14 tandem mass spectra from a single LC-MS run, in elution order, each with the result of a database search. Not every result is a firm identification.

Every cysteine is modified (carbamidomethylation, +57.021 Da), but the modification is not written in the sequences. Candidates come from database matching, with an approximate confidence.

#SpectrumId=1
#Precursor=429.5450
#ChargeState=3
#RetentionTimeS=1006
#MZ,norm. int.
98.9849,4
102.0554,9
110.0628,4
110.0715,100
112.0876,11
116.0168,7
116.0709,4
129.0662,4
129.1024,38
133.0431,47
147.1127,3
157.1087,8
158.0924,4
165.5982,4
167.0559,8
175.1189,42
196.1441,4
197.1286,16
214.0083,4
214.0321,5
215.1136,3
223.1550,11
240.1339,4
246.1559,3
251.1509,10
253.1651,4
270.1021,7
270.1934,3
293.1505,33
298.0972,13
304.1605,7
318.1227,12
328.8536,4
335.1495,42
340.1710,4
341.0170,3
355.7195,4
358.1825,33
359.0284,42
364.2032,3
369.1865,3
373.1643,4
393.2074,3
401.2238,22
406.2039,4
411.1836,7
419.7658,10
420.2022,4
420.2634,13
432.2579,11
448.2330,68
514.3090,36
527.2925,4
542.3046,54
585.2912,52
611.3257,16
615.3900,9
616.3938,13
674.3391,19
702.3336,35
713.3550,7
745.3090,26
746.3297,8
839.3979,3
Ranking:
1) RNSALCHICR 0.99
Molecular formula: C50H87N21O15S2; Termini: one end was not made by the enzyme; Order taken from the database: R1-S3
Fragment annotation: 110.0715: H immonium | 448.2330: y3 | 542.3046: b5 | 585.2912: y4 | 133.0431: C(cam) immonium | 335.1495: y2 | 175.1189: y1 | 514.3090: a5 | 702.3336: b6 | 293.1505: y4++ | 358.1825: b3 | 674.3391: a6 | 298.0972: internal CH | 318.1227: y2-NH3 | 112.0876: R-NH3 immonium | 223.1550: internal HI-CO | 251.1509: internal HI | 157.1087: y1-H2O | 411.1836: internal LCH | 270.1021: internal CH-CO | 158.0924: y1-NH3 | 373.1643: y5++ | 340.1710: b3-H2O | 420.2022: b7++ | 215.1136: b4++ | 839.3979: b7

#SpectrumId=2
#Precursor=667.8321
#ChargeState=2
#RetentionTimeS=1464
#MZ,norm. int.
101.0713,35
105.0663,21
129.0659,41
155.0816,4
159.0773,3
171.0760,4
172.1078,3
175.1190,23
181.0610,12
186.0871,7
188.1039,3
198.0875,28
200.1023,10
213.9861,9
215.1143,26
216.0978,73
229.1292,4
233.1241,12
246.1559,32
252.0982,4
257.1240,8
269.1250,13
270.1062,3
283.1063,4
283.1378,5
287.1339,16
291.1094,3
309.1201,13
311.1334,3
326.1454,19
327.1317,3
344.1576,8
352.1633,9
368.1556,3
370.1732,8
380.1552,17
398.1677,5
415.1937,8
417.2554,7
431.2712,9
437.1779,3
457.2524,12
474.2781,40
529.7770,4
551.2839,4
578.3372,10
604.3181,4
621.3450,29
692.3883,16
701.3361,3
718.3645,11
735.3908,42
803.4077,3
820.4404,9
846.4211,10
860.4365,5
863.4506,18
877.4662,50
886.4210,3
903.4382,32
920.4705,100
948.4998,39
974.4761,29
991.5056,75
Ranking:
1) GASQAGQNFGK[Carbamyl]AR 0.90
Molecular formula: C54H87N21O19; Order taken from the database: G1-A2
Fragment annotation: 920.4705: y8 | 991.5056: y9 | 216.0978: b3 | 735.3908: y6 | 129.0659: b2 | 474.2781: y4 | 101.0713: a2 | 903.4382: y8-NH3 | 246.1559: y2 | 621.3450: y5 | 974.4761: y9-NH3 | 198.0875: b3-H2O | 175.1190: y1 | 326.1454: b4-H2O | 863.4506: y7 | 287.1339: internal ASQ | 269.1250: internal ASQ-H2O | 457.2524: y4-NH3 | 718.3645: y6-NH3 | 200.1023: internal QA | 846.4211: y7-NH3 | 257.1240: internal QAG | 344.1576: b4 | 415.1937: b5 | 186.0871: internal GQ | 417.2554: y3 | 398.1677: b5-NH3 | 229.1292: y2-NH3 | 604.3181: y5-NH3 | 188.1039: a3 | 327.1317: b4-NH3 | 159.0773: internal AS | 172.1078: internal QA-CO

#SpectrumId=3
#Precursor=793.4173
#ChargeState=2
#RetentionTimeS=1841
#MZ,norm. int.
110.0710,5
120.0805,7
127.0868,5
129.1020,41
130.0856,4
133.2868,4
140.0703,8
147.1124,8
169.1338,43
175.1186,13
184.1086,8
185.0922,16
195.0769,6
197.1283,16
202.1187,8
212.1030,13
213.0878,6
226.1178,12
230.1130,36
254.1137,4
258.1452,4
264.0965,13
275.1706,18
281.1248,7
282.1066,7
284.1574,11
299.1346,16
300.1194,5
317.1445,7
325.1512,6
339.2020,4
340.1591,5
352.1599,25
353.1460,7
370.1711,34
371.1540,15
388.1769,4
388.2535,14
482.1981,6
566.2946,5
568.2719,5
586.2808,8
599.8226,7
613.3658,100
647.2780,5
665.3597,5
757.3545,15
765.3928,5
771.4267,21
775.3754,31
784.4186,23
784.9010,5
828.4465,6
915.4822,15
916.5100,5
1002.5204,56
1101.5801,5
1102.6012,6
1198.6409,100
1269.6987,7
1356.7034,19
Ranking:
1) QTSAPVSSSQPQIGAK 0.75
Fragment annotation: 613.3658: y6 | 1198.6409: y12 | 1002.5204: y10 | 169.1338: internal PV-CO | 129.1020: y1-H2O | 230.1130: b2 | 370.1711: b4-H2O | 1356.7034: y14 | 275.1706: y3 | 197.1283: internal PV | 299.1346: b3-H2O | 371.1540: b4-NH3 | 915.4822: y9 | 388.2535: y4 | 212.1030: b2-H2O | 226.1178: internal QP | 284.1574: internal PVS | 586.2808: internal PVSSSQ | 202.1187: a2 | 147.1124: y1 | 599.8226: y12++ | 317.1445: b3 | 828.4465: y8 | 213.0878: b2-NH3 | 300.1194: b3-NH3 | 784.9010: precursor-NH3++ | 566.2946: b6-H2O | 1101.5801: y11 | 258.1452: y3-NH3 | 388.1769: b4 | 130.0856: y1-NH3 | 339.2020: internal PQI

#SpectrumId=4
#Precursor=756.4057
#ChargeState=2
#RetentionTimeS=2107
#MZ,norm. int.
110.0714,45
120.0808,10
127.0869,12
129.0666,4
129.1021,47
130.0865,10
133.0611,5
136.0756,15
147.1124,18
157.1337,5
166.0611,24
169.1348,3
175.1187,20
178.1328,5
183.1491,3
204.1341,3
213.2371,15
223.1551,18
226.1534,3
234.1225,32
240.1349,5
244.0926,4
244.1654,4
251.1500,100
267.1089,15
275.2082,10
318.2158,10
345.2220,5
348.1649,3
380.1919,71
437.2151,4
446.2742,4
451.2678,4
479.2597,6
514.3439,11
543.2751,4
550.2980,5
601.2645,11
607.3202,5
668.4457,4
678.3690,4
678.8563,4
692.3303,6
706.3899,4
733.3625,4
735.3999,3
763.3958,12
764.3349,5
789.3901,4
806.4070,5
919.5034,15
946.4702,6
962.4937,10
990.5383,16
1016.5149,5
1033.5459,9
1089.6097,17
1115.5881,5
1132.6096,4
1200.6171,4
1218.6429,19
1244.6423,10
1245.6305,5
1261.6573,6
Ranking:
1) LHEVAGVSCLQK[Carbamyl]K 0.80
Fragment annotation: 251.1500: b2 | 380.1919: b3 | 129.1021: y1-H2O | 110.0714: H immonium | 223.1551: a2 | 147.1124: y1 | 267.1089: internal HE | 1244.6423: y11-NH3 | 962.4937: y8 | 318.2158: y2 | 130.0865: y1-NH3 | 1033.5459: y9 | 479.2597: b4 | 1261.6573: y11 | 607.3202: b6 | 806.4070: y6 | 550.2980: b5 | 1016.5149: y9-NH3 | 1115.5881: y10-NH3 | 1132.6096: y10 | 706.3899: b7 | 437.2151: internal HEVA | 446.2742: y3 | 789.3901: y6-NH3 | 129.0666: internal AG | 451.2678: a4

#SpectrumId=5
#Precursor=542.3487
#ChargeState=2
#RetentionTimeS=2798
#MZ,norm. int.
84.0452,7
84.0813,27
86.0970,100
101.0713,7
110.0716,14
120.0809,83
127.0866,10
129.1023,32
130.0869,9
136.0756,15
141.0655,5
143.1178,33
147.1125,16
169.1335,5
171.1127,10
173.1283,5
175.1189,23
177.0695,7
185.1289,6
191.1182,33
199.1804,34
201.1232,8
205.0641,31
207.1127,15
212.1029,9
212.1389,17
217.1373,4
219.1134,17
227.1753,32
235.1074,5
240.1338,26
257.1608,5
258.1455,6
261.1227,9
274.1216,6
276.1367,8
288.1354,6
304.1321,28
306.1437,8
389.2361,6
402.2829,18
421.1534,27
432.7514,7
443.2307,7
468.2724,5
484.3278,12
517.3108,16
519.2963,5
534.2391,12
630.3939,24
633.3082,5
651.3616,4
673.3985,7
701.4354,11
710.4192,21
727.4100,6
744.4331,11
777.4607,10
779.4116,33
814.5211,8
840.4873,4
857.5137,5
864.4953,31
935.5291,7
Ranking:
1) LLIAVQK[Carbamyl]QK 0.70
Fragment annotation: 86.0970: L/I immonium | 199.1804: a2 | 129.1023: y1-H2O | 227.1753: b2 | 84.0813: K-NH3 immonium | 147.1125: y1 | 744.4331: y6 | 130.0869: y1-NH3 | 84.0452: Q-NH3 immonium | 101.0713: Q immonium | 673.3985: y5 | 727.4100: y6-NH3 | 258.1455: y2-NH3 | 257.1608: y2-H2O | 857.5137: y7 | 840.4873: y7-NH3

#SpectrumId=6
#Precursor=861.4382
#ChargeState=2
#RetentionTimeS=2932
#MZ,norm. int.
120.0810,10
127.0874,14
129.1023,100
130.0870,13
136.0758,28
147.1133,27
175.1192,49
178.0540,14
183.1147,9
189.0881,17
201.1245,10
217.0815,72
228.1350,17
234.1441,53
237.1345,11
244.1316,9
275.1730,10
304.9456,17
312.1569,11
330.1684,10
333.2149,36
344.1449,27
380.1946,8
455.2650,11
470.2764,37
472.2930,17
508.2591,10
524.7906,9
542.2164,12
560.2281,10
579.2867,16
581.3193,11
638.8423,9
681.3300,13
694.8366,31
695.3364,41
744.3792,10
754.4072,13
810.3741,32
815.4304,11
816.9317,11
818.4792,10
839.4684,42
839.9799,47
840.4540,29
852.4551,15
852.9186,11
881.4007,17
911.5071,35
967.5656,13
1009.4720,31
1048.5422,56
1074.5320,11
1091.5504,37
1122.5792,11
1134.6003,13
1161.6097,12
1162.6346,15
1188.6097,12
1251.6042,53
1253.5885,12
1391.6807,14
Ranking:
1) SEIDDLHAQIEHVSK via the M+1 peak 0.90
Molecular formula: C73H117N21O27; Order taken from the database: S1-E2, I10-E11
Fragment annotation: 129.1023: y1-H2O | 217.0815: b2 | 1048.5422: y9 | 1251.6042: b11 | 234.1441: y2 | 695.3364: b12++ isotope | 470.2764: y4 | 333.2149: y3 | 911.5071: y8 | 810.3741: b7 | 1009.4720: b9 | 694.8366: b12++ | 840.4540: y7 | 344.1449: internal IDD | 147.1133: y1 | 881.4007: b8 | 189.0881: a2 | 1391.6807: y12 | 130.0870: y1-NH3 | 542.2164: b5-H2O | 581.3193: y10++ | 237.1345: internal HV | 312.1569: b3-H2O | 330.1684: b3 | 560.2281: b5 | 508.2591: internal QIEH | 744.3792: y13-NH3++ | 638.8423: y11++ | 524.7906: y9++ | 380.1946: internal IEH

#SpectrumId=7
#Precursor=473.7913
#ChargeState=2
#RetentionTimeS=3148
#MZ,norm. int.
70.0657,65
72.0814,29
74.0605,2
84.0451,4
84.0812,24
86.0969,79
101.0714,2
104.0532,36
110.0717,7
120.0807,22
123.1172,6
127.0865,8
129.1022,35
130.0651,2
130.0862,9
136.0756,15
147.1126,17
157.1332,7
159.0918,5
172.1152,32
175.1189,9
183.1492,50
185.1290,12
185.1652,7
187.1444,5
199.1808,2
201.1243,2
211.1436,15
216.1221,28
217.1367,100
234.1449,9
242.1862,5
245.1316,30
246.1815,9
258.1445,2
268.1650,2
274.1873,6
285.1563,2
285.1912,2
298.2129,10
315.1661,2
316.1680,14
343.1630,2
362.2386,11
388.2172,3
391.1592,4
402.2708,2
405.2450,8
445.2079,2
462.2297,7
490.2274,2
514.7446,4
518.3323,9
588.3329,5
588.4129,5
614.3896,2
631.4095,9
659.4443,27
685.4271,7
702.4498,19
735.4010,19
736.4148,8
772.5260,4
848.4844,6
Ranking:
1) MLALIK[Carbamyl]SK 0.90
Molecular formula: C42H79N11O11S; Order taken from the database: M1-L2
Fragment annotation: 217.1367: a2 | 86.0969: L/I immonium | 104.0532: M immonium | 129.1022: y1-H2O | 245.1316: b2 | 84.0812: K-NH3 immonium | 702.4498: y6 | 147.1126: y1 | 316.1680: b3 | 298.2129: internal LAL | 234.1449: y2 | 518.3323: y4 | 130.0862: y1-NH3 | 631.4095: y5 | 405.2450: y3 | 685.4271: y6-NH3 | 388.2172: y3-NH3 | 614.3896: y5-NH3

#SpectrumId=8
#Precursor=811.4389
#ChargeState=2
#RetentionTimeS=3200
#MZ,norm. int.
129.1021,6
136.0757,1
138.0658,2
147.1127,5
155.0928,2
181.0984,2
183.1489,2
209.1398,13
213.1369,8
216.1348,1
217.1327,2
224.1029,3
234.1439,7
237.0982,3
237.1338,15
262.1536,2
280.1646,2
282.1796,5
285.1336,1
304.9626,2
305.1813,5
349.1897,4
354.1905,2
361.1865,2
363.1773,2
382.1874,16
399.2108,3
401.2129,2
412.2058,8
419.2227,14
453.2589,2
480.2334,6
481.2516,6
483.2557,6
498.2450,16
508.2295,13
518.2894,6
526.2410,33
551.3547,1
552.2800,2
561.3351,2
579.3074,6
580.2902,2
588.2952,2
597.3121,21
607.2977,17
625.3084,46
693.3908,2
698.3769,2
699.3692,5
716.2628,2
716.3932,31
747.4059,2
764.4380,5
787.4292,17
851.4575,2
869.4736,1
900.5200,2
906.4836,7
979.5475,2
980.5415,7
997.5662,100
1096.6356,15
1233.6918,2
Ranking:
1) GSPFHVPIAPTVNASK 0.75
Fragment annotation: 997.5662: y10 | 625.3084: b6 | 526.2410: b5 | 716.3932: y7 | 597.3121: a6 | 787.4292: y8 | 607.2977: b6-H2O | 382.1874: internal PFH | 498.2450: a5 | 237.1338: internal HV | 1096.6356: y11 | 419.2227: y4 | 508.2295: b5-H2O | 209.1398: internal HV-CO | 980.5415: y10-NH3 | 906.4836: b9 | 234.1439: y2 | 483.2557: internal PTVNA | 481.2516: internal PFHV | 129.1021: y1-H2O | 518.2894: y5 | 147.1127: y1 | 305.1813: y3 | 282.1796: internal PIA | 699.3692: y7-NH3 | 224.1029: b3-H2O | 900.5200: y9 | 979.5475: y10-H2O | 1233.6918: y12 | 698.3769: y7-H2O | 401.2129: y4-H2O | 285.1336: internal FH | 216.1348: y2-H2O

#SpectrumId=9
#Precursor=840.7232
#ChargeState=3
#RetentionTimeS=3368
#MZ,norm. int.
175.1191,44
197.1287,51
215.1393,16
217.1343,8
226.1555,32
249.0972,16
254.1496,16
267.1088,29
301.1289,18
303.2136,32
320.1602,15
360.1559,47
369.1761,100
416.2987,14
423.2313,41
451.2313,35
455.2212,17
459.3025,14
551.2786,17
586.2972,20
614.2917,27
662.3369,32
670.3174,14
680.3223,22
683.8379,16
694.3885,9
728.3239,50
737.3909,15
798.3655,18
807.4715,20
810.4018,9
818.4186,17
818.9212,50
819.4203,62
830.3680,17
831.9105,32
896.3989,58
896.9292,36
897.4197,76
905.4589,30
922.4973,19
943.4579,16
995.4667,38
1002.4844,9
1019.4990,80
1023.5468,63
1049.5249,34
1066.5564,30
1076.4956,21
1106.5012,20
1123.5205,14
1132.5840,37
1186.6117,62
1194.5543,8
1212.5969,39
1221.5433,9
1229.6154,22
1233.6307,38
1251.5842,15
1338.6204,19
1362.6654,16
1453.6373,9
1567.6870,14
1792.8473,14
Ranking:
1) PVGDPFDPKNDSGAQVSEEQFEK 0.99
Molecular formula: C109H162N28O41; Order taken from the database: P1-V2, P5-D7, P8-K9, S17-E18, F21-K23
Fragment annotation: 369.1761: b4 | 896.3989: y7 | 197.1287: b2 | 728.3239: b7 | 360.1559: internal DPF | 423.2313: y3 | 995.4667: y8 | 896.9292: y16++ | 226.1555: a3 | 680.3223: y5 | 1076.4956: y19++ | 1106.5012: y9-NH3 | 1338.6204: y12 | 455.2212: internal DPKN | 551.2786: y4 | 254.1496: b3 | 1251.5842: y11 | 1567.6870: y14 | 1123.5205: y9 | 1792.8473: y16 | 1453.6373: y13 | 1194.5543: y10

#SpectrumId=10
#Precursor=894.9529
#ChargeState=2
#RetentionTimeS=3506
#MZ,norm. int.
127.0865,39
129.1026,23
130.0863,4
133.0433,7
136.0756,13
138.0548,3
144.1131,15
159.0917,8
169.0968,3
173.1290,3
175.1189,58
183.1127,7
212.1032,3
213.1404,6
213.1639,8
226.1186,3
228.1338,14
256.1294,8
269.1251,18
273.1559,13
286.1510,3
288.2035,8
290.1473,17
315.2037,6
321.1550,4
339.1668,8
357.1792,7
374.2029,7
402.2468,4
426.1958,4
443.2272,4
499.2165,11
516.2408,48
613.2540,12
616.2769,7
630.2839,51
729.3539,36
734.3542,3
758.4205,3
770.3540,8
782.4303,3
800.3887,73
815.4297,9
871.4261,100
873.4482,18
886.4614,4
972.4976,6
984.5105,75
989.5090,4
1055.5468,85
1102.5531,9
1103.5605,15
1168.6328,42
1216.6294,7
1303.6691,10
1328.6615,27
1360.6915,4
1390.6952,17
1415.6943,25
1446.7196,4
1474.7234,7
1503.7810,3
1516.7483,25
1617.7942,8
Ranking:
1) K[Carbamyl]TTSCLALAAVNPEDR 0.50
2) [Carbamyl]-KTTSCLALAAVNPEDR 0.40
Fragment annotation, taking the likeliest candidate: 871.4261: y8 | 1055.5468: y10 | 984.5105: y9 | 800.3887: y7 | 175.1189: y1 | 630.2839: y5 | 516.2408: y4 | 1168.6328: y11 | 729.3539: y6 | 1328.6615: y12 | 1516.7483: y14 | 1415.6943: y13 | 290.1473: y2 | 144.1131: a1 | 273.1559: b2 | 613.2540: y5-NH3 | 499.2165: y4-NH3 | 1617.7942: y15 | 256.1294: b2-NH3 | 374.2029: b3 | 357.1792: b3-NH3 | 133.0433: C(cam) immonium | 443.2272: b4-H2O | 989.5090: b9 | 212.1032: internal NP | 734.3542: b6

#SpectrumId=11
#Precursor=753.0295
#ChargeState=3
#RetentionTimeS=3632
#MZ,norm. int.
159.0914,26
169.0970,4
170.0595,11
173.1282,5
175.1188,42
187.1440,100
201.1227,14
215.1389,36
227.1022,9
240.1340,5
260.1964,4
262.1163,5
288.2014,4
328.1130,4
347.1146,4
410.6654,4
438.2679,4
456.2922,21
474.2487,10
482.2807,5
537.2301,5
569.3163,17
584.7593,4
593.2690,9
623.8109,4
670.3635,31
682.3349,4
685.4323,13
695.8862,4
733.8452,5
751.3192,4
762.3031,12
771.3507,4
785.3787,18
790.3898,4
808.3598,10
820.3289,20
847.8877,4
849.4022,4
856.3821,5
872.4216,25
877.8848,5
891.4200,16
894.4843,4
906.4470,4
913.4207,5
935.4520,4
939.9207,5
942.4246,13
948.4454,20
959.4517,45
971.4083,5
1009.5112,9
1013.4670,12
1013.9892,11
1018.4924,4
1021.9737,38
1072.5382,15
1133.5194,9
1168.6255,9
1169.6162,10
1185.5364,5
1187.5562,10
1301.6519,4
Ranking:
1) TLFNSDIEKDISSDTSGHLR with a sodium ion in place of a proton (+21.982 Da); the site is not settled 0.90
Fragment annotation: 187.1440: a2 | 959.4517: y9 | 175.1188: y1 | 1021.9737: y18++ | 215.1389: b2 | 670.3635: y6 | 872.4216: y8 | 948.4454: y17++ | 785.3787: y7 | 569.3163: y5 | 891.4200: y16++ | 1072.5382: y10 | 201.1227: internal IS | 942.4246: b8 | 1013.4670: y18-NH3++ | 1187.5562: y11 | 593.2690: b10++ | 482.2807: y4 | 733.8452: y13++ | 939.9207: y17-NH3++ | 1185.5364: b10 | 173.1282: internal IS-CO | 262.1163: internal FN | 584.7593: b10-NH3++ | 790.3898: y14++ | 288.2014: y2 | 847.8877: y15++

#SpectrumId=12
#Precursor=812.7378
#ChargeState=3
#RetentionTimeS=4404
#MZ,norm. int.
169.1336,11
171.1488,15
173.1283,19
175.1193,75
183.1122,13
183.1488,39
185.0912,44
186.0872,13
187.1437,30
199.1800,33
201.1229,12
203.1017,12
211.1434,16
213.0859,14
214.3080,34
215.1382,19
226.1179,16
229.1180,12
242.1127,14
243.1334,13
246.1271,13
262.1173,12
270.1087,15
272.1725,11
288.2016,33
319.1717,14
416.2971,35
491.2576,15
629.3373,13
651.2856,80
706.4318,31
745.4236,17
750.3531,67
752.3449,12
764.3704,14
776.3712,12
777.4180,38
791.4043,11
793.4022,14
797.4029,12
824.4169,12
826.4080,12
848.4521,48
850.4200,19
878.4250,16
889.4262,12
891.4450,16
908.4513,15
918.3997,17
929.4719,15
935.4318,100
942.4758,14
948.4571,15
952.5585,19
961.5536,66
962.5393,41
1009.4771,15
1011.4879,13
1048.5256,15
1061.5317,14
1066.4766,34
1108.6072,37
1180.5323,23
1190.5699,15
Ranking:
1) VVELAHQALFFNMGQVCTAGSR via the M+1 peak 0.98
Molecular formula: C106H167N31O31S2; Order taken from the database: V1-Q7, T18-A19, G20-S21
Fragment annotation: 935.4318: y9 | 651.2856: y6 | 175.1193: y1 | 750.3531: y7 | 961.5536: b9 | 848.4521: b8 | 777.4180: b7 | 1108.6072: b10 | 1066.4766: y10 | 1180.5323: y11 | 215.1382: internal EL-CO | 918.3997: y9-NH3 | 878.4250: y8 | 171.1488: a2 | 491.2576: y5 | 319.1717: y3 | 186.0872: internal GQ | 243.1334: internal EL | 201.1229: internal VE-CO | 262.1173: internal FN | 229.1180: internal VE

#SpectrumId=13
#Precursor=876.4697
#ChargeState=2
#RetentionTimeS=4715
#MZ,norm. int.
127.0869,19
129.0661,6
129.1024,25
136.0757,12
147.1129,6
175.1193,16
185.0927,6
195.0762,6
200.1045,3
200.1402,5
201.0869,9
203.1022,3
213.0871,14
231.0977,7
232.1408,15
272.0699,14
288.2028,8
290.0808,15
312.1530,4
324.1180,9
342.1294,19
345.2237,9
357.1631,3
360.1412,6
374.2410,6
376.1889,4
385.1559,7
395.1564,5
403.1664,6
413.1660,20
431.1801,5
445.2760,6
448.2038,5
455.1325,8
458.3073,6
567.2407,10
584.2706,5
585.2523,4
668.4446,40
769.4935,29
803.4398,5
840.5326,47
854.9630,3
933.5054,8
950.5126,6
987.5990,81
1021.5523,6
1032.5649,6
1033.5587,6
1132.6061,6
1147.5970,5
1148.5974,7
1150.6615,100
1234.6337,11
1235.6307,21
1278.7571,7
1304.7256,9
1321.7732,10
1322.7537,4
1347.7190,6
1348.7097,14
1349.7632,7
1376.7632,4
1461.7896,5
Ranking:
1) ETEAK[Carbamyl]YFATPILLGR 0.90
Molecular formula: C80H126N20O24; Order taken from the database: E1-T2, P10-I11
Fragment annotation: 1150.6615: y10 | 987.5990: y9 | 840.5326: y8 | 668.4446: y6 | 769.4935: y7 | 413.1660: b4-H2O | 342.1294: b3-H2O | 175.1193: y1 | 232.1408: y2 | 213.0871: b2-H2O | 136.0757: Y immonium | 1321.7732: y11 | 1304.7256: y11-NH3 | 201.0869: internal EA | 345.2237: y3 | 231.0977: b2 | 458.3073: y4 | 360.1412: b3 | 584.2706: b5-H2O | 431.1801: b4 | 803.4398: y14-NH3++ | 585.2523: b5-NH3 | 203.1022: a2

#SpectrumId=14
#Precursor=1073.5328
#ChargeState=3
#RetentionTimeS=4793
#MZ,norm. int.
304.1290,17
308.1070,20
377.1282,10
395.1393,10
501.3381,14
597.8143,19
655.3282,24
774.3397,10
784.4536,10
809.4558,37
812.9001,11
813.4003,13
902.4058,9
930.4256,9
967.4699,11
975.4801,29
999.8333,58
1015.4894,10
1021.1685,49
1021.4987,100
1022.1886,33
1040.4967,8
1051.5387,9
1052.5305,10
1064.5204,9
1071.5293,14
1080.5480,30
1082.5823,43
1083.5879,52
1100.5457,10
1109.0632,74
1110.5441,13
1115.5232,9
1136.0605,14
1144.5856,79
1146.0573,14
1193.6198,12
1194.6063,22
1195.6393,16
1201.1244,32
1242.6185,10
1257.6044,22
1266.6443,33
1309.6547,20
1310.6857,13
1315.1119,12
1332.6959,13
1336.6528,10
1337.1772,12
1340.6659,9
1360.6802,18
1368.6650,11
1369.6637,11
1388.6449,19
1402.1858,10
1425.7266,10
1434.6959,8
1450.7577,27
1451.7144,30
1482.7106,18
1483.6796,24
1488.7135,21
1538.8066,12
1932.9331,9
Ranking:
1) VGPPM[Oxidation]GMMIAGPIPVELSDDRNDSYLSAIR via the M+1 peak 0.50
2) VGPPMGM[Oxidation]MIAGPIPVELSDDRNDSYLSAIR via the M+1 peak 0.35
Fragment annotation, taking the likeliest candidate: 1021.4987: y9-NH3 | 1144.5856: y21++ | 1109.0632: y20++ | 1021.1685: y28+++ | 809.4558: y7 | 1266.6443: y23++ | 1201.1244: y22++ | 1080.5480: y19++ | 975.4801: y17++ | 655.3282: y11++ | 1194.6063: y10 | 1309.6547: y11 | 597.8143: y10++ | 1360.6802: y25++ | 1482.7106: y27++ | 1136.0605: y21-NH3++ | 1071.5293: y19-H2O++ | 813.4003: y14++ isotope | 812.9001: y14++ | 1100.5457: y20-NH3++ | 1932.9331: y17-NH3 | 930.4256: b9

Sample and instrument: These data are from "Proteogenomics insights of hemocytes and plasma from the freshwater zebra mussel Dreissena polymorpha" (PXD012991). The sample material stems from Dreissena polymorpha. Proteogenomic study of zebra mussel hemolymph combining RNA-seq-derived protein databases with shotgun proteomics to discover immune proteins in hemocytes and plasma. Four hemolymph-derived protein samples were analysed. Proteolysis: trypsin. Mass spectrometer: Q Exactive.